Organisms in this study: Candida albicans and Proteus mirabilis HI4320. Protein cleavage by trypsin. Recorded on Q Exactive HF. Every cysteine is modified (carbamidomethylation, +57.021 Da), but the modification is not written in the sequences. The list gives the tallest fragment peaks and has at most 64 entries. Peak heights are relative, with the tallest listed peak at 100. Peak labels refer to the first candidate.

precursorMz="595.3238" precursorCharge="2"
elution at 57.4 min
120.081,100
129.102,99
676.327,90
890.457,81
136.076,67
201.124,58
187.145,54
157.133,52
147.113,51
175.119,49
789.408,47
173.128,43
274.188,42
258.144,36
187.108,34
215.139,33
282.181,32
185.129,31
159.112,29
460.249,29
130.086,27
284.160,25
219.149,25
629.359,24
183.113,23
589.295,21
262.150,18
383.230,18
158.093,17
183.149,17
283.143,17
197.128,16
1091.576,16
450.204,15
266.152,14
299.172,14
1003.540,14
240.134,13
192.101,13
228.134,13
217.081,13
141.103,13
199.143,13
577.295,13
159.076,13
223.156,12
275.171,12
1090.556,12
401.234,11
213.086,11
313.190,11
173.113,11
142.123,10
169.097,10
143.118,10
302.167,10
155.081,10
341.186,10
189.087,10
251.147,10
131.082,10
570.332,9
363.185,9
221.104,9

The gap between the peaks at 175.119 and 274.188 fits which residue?
Peak-to-peak difference 99.069; matches valine (V), residue mass 99.068.

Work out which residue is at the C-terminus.
Arginine [R].

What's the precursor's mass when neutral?
Subtract 1.00728 from the m/z and multiply the result by 2: 1188.633 Da.

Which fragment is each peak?
y(1) +R 175.119
y(2) +V 274.188
y(4) +GE 460.249
y(5) +E 589.295
y(6) +S 676.327
y(7) +L 789.408
y(8) +T 890.457
y(9) +I 1003.540
y(10) +S 1090.556
b(2) +VS 187.108
b(4) +IT 401.234
y(1)-NH3 158.093
b(2)-H2O 169.097
b(3)-H2O 282.181
b(4)-H2O 383.230
a(2) 159.112

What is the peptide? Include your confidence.
VSITLSEGEVR
Match confidence: near certain

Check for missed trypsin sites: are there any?
The peptide contains none.

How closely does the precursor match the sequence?
Calculation gives m/z 595.3248, hence an error of -1.7 ppm.

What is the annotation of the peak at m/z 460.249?
m/z 460.249 corresponds to y(4), i.e. the last 4 residues (GEVR), charge 1+.